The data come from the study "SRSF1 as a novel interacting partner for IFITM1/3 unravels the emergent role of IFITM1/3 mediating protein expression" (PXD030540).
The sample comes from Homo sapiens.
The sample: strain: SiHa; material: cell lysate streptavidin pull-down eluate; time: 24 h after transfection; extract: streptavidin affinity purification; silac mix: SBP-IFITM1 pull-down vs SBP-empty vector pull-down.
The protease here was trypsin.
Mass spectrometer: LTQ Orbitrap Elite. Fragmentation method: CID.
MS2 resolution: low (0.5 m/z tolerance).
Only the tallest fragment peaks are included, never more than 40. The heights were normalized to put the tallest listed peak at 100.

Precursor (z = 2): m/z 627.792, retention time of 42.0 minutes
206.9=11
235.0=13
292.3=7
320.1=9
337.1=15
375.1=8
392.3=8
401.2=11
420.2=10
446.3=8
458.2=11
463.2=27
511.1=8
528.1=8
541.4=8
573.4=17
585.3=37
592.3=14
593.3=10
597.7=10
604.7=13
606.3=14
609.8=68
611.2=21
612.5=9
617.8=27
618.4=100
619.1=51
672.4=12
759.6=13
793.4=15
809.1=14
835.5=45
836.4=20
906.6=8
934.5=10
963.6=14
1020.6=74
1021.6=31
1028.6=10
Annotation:
235.0  b2
292.3  b3
392.3  a5
420.2  b5
458.2  y4
511.1  y10²⁺
592.3  y11²⁺
618.4  precursor-H2O²⁺
672.4  y6
835.5  y7
836.4  y7 M+1
906.6  y8
963.6  y9
1020.6  y10
1021.6  y10 M+1
What it could be:
- AYGGAYDVMSSK[+6.0201]: secure, 99%
Formula: C48[13C]6H81N13O19S; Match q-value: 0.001; Protein match: Propionyl-CoA carboxylase beta chain, mitochondrial (PCCB, P05166); Protein positions: 434-445; Taxon: Homo sapiens; Precursor neutral mass: 1253.569 Da; Order not fixed by the main ion series: D7-V8, M9-K12